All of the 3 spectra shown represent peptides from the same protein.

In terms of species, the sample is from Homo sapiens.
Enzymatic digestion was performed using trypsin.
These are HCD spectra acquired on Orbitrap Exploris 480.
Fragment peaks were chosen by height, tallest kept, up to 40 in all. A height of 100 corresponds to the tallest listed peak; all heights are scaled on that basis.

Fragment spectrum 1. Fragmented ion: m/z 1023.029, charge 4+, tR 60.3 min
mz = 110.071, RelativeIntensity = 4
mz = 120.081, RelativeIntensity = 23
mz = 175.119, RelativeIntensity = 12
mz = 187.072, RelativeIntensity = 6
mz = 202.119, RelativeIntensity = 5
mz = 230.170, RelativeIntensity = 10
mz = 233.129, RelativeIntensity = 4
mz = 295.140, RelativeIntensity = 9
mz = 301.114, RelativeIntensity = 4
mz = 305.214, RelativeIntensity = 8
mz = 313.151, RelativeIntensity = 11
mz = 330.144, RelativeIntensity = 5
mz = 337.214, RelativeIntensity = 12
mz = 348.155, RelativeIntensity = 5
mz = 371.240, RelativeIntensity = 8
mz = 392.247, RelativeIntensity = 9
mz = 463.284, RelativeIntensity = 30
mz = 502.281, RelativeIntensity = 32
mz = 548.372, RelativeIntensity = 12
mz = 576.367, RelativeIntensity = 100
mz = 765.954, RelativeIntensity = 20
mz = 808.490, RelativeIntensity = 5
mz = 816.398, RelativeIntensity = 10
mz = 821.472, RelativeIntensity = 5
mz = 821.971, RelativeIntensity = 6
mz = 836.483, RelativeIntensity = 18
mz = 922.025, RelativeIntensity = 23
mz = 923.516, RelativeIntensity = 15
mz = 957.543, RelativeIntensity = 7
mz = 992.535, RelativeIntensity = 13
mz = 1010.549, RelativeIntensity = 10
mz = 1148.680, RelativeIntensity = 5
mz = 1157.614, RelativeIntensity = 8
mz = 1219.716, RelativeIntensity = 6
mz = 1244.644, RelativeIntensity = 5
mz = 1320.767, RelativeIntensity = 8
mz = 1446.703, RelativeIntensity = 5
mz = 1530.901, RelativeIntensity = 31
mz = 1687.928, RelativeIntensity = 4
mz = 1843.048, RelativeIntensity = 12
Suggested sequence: (+304.21)-SALPYSSFSSDQGLGESSAAPSQPITAVK(+304.21)DMPVR
Confidence in the match: confident
Other contenders: none found
Peak annotations: 576.367 = b3, 502.281 = y4, 1530.901 = y11, 463.284 = b2, 922.025 = y14 2+, 120.081 = imm F, 765.954 = y11 2+, 836.483 = b5, 923.516 = b6, 992.535 = b7-H2O, 175.119 = y1, 1843.048 = y14, 548.372 = a3, 313.151 = int PSQ, 1010.549 = b7, 392.247 = b1, 295.140 = int PSQ-H2O, 371.240 = y3, 1157.614 = b8, 1320.767 = y9, 305.214 = intact tag, 957.543 = y15 2+, 1219.716 = y8, 187.072 = int GE, 821.971 = y12-NH3 2+ isotope, 330.144 = int PYS-H2O, 1244.644 = b9, 348.155 = int PYS, 1148.680 = y7, 1446.703 = b11, 821.472 = y12-NH3 2+, 808.490 = a5, 301.114 = int DQG

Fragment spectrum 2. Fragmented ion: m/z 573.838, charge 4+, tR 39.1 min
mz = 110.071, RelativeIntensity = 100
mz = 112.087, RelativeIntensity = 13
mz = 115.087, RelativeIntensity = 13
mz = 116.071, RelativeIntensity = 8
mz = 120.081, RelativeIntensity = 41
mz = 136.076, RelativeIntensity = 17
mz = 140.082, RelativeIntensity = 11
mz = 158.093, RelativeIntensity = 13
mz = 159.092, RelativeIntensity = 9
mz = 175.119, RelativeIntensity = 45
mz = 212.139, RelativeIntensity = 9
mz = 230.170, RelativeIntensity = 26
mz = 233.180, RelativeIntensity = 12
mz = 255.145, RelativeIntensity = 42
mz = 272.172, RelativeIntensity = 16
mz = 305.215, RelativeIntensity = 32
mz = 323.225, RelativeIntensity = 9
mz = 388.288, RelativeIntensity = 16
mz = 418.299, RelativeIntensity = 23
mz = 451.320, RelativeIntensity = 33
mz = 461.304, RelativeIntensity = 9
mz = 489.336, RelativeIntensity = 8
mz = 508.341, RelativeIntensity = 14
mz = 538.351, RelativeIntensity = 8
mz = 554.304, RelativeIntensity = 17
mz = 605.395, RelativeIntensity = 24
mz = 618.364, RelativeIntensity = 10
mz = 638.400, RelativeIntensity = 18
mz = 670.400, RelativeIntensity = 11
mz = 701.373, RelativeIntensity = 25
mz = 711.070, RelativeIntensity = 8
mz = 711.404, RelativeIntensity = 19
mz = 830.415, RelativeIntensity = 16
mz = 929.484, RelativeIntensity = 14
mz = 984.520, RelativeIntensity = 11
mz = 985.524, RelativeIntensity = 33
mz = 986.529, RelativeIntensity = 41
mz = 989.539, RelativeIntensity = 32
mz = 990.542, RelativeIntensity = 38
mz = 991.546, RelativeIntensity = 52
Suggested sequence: (+304.21)-LIRDK(+304.21)EVEFGGPAPR
Confidence in the match: confident
Other contenders: none found
Peak annotations: 175.119 = y1, 255.145 = y2-NH3, 120.081 = imm F, 305.215 = intact tag, 701.373 = y7, 418.299 = b1, 554.304 = y6, 272.172 = y2, 830.415 = y8, 929.484 = y9, 158.093 = y1-NH3, 112.087 = imm R-NH3, 618.364 = b11 3+

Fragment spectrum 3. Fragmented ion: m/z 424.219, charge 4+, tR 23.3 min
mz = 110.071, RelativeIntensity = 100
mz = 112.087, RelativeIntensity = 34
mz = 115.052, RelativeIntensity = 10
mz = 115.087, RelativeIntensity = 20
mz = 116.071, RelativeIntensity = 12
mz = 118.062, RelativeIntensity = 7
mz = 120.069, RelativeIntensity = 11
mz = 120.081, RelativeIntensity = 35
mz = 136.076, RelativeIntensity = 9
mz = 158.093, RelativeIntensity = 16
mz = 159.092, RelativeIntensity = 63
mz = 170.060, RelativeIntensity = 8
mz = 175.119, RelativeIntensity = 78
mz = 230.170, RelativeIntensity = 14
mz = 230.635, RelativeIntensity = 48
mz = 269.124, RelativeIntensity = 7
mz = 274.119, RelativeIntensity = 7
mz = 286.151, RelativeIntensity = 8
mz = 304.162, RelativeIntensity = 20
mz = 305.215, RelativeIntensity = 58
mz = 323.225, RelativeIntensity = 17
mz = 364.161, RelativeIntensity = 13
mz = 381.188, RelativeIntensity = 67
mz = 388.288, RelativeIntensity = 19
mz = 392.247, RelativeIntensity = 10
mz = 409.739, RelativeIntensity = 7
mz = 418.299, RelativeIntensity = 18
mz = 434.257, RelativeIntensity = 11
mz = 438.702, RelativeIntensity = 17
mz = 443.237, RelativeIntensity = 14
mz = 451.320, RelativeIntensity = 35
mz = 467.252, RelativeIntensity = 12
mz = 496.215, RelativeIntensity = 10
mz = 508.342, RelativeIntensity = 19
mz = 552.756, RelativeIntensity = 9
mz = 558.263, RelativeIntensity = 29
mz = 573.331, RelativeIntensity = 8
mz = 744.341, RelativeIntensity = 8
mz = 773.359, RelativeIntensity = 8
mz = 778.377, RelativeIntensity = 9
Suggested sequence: (+304.21)-ERLDDWDRER
Confidence in the match: confident
Other contenders: none found
Peak annotations: 175.119 = y1, 381.188 = y5 2+, 159.092 = imm W, 305.215 = intact tag, 230.635 = y3 2+, 112.087 = imm R-NH3, 558.263 = y4-NH3, 304.162 = y2, 438.702 = y6 2+, 158.093 = y1-NH3, 443.237 = y3-NH3, 467.252 = b5 2+, 434.257 = b1, 496.215 = y7 2+, 552.756 = y8 2+, 573.331 = b2-NH3, 286.151 = y2-H2O, 744.341 = y5-NH3, 409.739 = b4 2+

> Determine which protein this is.
YLP motif-containing protein 1 (YLPM1, P49750).